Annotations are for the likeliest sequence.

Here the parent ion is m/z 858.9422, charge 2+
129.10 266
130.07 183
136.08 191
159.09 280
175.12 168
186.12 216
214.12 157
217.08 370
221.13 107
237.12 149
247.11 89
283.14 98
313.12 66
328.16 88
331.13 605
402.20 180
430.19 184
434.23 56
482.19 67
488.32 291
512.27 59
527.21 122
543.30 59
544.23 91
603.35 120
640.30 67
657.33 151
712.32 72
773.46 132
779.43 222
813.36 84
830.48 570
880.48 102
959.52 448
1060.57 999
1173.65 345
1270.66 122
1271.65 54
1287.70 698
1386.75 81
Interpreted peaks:
- 175.12: y1 +R
- 488.32: y4 +SLI
- 603.35: y5 +D
- 773.46: y7 +GI
- 830.48: y8 +G
- 959.52: y9 +E
- 1060.57: y10 +T
- 1173.65: y11 +L
- 1287.70: y12 +N
- 217.08: b2 +SE
- 331.13: b3 +N
- 430.19: b4 +V
- 544.23: b5 +N
- 657.33: b6 +L
- 1270.66: y12-NH3
- 313.12: b3-H2O
- 527.21: b5-NH3
- 640.30: b6-NH3
- 402.20: a4
- 186.12: int. NV-CO
- 214.12: int. NV
- 328.16: int. NVN
Sequences that fit:
1. SENVNLTEGGIDSLIR [99%]
Modifications: none
Monoisotopic mass: 1715.8690 Da
Precursor mass error: +0.5 ppm
Explained intensity: 74%
Bond coverage: 11 of 15
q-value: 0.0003
From protein: Replication factor C subunit 3, putative (PF3D7_1463200, Q8IKK4)
Observed mass: 1715.870 Da
Order taken from the database: S1-E2, G10-I11, S13-I15

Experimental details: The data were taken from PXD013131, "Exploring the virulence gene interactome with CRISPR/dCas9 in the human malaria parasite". Source organism: Plasmodium falciparum 3D7. The study identifies proteins associated with var virulence gene regulatory elements in Plasmodium falciparum by targeting a tagged, catalytically inactive Cas9 to var promoters or introns, cross-linking, and immunoprecipitating chromatin for label-free proteomics. A non-targeted dCas9 strain served as background control, with replicate immunoprecipitations per strain. Sample conditions: strain: 3D7. Digestion protease: trypsin. Fragmentation: HCD; instrument: Q Exactive HF-X.